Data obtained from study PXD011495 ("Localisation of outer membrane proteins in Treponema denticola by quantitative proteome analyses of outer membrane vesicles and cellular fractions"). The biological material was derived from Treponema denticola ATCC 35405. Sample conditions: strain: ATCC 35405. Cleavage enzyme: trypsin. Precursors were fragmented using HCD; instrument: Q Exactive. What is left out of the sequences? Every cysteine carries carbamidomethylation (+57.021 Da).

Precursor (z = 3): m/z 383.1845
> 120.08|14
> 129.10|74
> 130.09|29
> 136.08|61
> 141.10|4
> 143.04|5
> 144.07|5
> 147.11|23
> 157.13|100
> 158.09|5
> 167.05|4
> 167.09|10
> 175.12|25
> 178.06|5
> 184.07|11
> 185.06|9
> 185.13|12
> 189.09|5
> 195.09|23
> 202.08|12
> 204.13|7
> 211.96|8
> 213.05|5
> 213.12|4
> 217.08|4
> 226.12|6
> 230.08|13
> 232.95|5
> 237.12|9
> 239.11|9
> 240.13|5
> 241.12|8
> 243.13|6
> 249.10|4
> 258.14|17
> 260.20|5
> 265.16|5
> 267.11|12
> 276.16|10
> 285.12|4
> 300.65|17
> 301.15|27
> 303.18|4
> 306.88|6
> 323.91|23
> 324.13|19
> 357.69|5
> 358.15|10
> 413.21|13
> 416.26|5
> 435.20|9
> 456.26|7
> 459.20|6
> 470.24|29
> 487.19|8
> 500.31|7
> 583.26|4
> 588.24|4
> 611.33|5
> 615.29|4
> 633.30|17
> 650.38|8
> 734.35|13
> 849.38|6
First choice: AINDTYGHEK, probability 99%
Modifications: none | Molecular formula: C49H74N14O18 | Precursor mass error: +1.0 ppm | Share of listed intensity explained: 54% | Cleavages seen: 8 of 9 | Protein match: diguanylate cyclase (TDE_2726, Q73J50) | Residues: 199-208 | Measured neutral mass: 1146.532 Da
Assigned peaks:
mz,ion
157.13,a(2)
129.10,y(1)-H2O
136.08,immonium Y
470.24,y(4)
130.09,y(1)-NH3
147.11,y(1)
324.13,int. GHE
633.30,y(5)
258.14,y(2)-H2O
734.35,y(6)
413.21,y(3)
185.13,b(2)
276.16,y(2)
358.15,int. YGH
487.19,int. YGHE
459.20,int. TYGH
849.38,y(7)
615.29,y(5)-H2O